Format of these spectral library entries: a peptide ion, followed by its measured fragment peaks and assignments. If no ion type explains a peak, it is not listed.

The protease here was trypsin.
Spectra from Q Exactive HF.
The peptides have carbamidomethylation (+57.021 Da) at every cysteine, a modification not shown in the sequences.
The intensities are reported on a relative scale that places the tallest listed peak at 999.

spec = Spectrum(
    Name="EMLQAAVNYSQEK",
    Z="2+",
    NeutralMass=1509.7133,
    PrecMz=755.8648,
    mz=[129.1027, 200.1028, 233.0954, 242.1497, 261.0912, 313.1855, 373.1877, 491.2449, 768.3511, 867.4142, 938.4554, 1009.4951, 1120.5105, 1137.5443],
    intensity=[147, 121, 655, 537, 965, 136, 155, 403, 463, 407, 797, 999, 378, 129],
    annotation=["y(1)-H2O", "internal-QA", "a(2)", "internal-LQ", "b(2)", "internal-LQA", "internal-MLQ", "y(4)", "y(6)", "y(7)", "y(8)", "y(9)", "y(10)-NH3", "y(10)"]
)
Confidence in the match: 99%

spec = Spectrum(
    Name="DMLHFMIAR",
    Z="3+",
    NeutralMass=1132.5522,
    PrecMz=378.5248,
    mz=[86.0972, 88.0400, 104.0534, 110.0717, 120.0810, 175.1190, 219.0804, 223.1552, 229.1290, 246.1564, 251.1508, 257.1397, 279.1146, 285.1329, 359.2384, 387.7075, 490.2830, 637.3507, 774.4042],
    intensity=[281, 203, 214, 608, 322, 384, 467, 197, 86, 414, 587, 96, 88, 88, 473, 659, 453, 999, 56],
    annotation=["immonium L/I", "a(1)", "immonium M", "immonium H", "immonium F", "y(1)", "a(2)", "internal-LH-CO", "y(2)-NH3", "y(2)", "internal-LH", "internal-HF-CO", "internal-FM", "internal-HF", "y(3)", "y(6) 2+", "y(4)", "y(5)", "y(6)"]
)
Confidence in the match: 99%

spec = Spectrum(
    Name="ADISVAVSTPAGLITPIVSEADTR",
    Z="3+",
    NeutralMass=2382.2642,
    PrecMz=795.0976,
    mz=[169.0970, 171.1139, 173.1283, 175.1195, 183.1495, 187.0718, 187.1085, 201.1243, 211.1444, 215.1405, 226.1184, 276.1669, 286.1388, 300.1561, 310.2127, 312.1906, 316.1509, 339.2025, 357.2140, 369.1776, 387.1881, 452.2842, 462.2296, 468.2449, 486.2558, 494.2612, 539.2823, 544.7842, 553.3350, 557.2916, 656.3589, 678.3047, 777.3726, 826.4209, 890.4575, 987.5134, 1088.5593, 1201.6475, 1539.8269],
    intensity=[27, 33, 146, 36, 165, 32, 32, 146, 142, 36, 83, 427, 33, 26, 26, 29, 95, 169, 36, 178, 77, 81, 48, 93, 36, 143, 34, 32, 100, 89, 32, 235, 351, 31, 44, 999, 493, 213, 84],
    annotation=["internal-PA", "internal-VA", "internal-IS-CO", "y(1)", "internal-PI-CO", "b(2)", "internal-SV", "internal-IS", "internal-PI", "internal-IT", "internal-PAG", "y(2)", "internal-STP", "b(3)", "internal-PIV", "internal-ITP", "internal-DIS", "internal-PAGL", "internal-SVAV", "b(4)-H2O", "b(4)", "internal-PAGLI", "y(4)", "b(5)-H2O", "b(5)", "y(9) 2+", "b(6)-H2O", "y(10) 2+", "internal-PAGLIT", "b(6)", "b(7)", "y(6)", "y(7)", "b(9)-H2O", "y(8)", "y(9)", "y(10)", "y(11)", "y(15)"]
)
Confidence in the match: 99%

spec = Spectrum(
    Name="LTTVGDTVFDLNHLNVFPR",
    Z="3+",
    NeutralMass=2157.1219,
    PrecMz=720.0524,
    mz=[173.1286, 175.1187, 183.1143, 187.1435, 197.1292, 201.1231, 215.1383, 217.0826, 255.1451, 256.0918, 272.1705, 274.1026, 298.1739, 373.1710, 419.2401, 518.3074, 632.3544, 686.3591, 745.4354, 786.4121, 843.9236, 863.9367, 872.4472, 882.5000, 921.9683, 922.4734, 996.5389, 1109.6183, 1224.6442, 1371.7141],
    intensity=[938, 360, 112, 866, 564, 504, 468, 110, 99, 102, 491, 347, 818, 186, 410, 194, 825, 649, 540, 183, 489, 119, 846, 545, 123, 167, 697, 351, 572, 999],
    annotation=["internal-TV-CO", "y(1)", "internal-TV-H2O", "a(2)", "b(2)-H2O", "internal-TV", "b(2)", "internal-DT", "y(2)-NH3", "internal-GDT-H2O", "y(2)", "internal-GDT", "b(3)-H2O", "internal-TVGD", "y(3)", "y(4)", "y(5)", "y(11) 2+", "y(6)", "y(13) 2+", "y(14) 2+", "y(15)-NH3 2+", "y(15) 2+", "y(7)", "y(16) 2+", "y(16) 2+ iso1", "y(8)", "y(9)", "y(10)", "y(11)"]
)
Confidence in the match: 90%

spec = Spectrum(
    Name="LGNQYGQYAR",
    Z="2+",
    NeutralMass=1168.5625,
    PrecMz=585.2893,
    mz=[84.0452, 86.0970, 87.0560, 101.0715, 136.0755, 171.1130, 175.1187, 246.1554, 285.1555, 300.1291, 396.1854, 409.2199, 537.2761, 594.2995, 757.3651, 868.3851, 885.4263, 999.4744, 1056.4868],
    intensity=[44, 535, 129, 154, 167, 139, 205, 164, 149, 40, 61, 146, 62, 999, 789, 51, 248, 46, 223],
    annotation=["immonium Q-NH3", "immonium L/I", "immonium N", "immonium Q", "immonium Y", "b(2)", "y(1)", "y(2)", "b(3)", "internal-GNQ", "b(4)-NH3", "y(3)", "y(4)", "y(5)", "y(6)", "y(7)-NH3", "y(7)", "y(8)", "y(9)"]
)
Confidence in the match: 99%